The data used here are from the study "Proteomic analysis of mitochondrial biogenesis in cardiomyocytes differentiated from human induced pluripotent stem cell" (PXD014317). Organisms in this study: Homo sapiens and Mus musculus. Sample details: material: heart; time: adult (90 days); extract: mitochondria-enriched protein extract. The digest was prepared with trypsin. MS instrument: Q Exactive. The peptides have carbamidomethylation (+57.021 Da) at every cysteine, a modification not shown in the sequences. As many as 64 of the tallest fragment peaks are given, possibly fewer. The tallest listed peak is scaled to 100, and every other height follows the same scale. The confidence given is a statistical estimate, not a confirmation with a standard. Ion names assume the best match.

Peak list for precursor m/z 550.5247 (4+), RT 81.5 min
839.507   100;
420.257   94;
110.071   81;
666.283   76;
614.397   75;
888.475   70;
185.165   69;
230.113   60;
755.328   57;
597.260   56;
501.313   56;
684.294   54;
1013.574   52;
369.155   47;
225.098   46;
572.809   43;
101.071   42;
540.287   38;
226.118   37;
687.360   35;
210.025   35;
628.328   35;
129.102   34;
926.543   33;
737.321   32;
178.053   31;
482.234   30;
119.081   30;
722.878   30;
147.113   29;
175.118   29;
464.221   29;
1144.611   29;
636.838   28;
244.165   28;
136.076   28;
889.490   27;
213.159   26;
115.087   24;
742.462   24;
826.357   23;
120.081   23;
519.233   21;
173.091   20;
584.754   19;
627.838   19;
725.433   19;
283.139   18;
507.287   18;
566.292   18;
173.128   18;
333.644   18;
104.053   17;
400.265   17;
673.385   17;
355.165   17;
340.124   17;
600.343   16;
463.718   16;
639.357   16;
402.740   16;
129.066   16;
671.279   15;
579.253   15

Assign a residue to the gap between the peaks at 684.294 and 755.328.
It works out to 71.034, which fits alanine (A) (residue mass 71.037).

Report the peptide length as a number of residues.
Residue count: 21.

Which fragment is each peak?
101.071 → Q immonium
104.053 → M immonium
110.071 → H immonium
129.102 → y1-H2O
147.113 → y1
173.091 → AT internal
225.098 → b2
226.118 → PQ internal
230.113 → TQ internal
244.165 → y2
333.644 → b7-H2O(2+)
400.265 → y3
420.257 → y7(2+)
464.221 → b5-H2O
482.234 → b5
501.313 → y4
507.287 → y9(2+)
519.233 → b11-H2O(2+)
572.809 → y10(2+)
579.253 → b6-H2O
584.754 → b12-H2O(2+)
597.260 → b6
614.397 → y5
627.838 → y11-H2O(2+)
628.328 → y11-NH3(2+)
636.838 → y11(2+)
666.283 → b7-H2O
684.294 → b7
687.360 → y12(2+)
722.878 → y13(2+)
725.433 → y6-NH3
737.321 → b8-H2O
742.462 → y6
755.328 → b8
839.507 → y7
926.543 → y8
1013.574 → y9
1144.611 → y10

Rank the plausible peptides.
HSGSLDSAATQMSSPQLTRPK
Chance of being right: 99%
Could also be: none in contention

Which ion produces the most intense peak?
The signal at m/z 839.507 is annotated y7: the last 7 residues (PQLTRPK), charge 1+.

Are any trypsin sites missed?
None were missed.

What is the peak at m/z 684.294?
The ion observed at m/z 684.294 is b7. It represents the first 7 residues (HSGSLDS), charge 1+.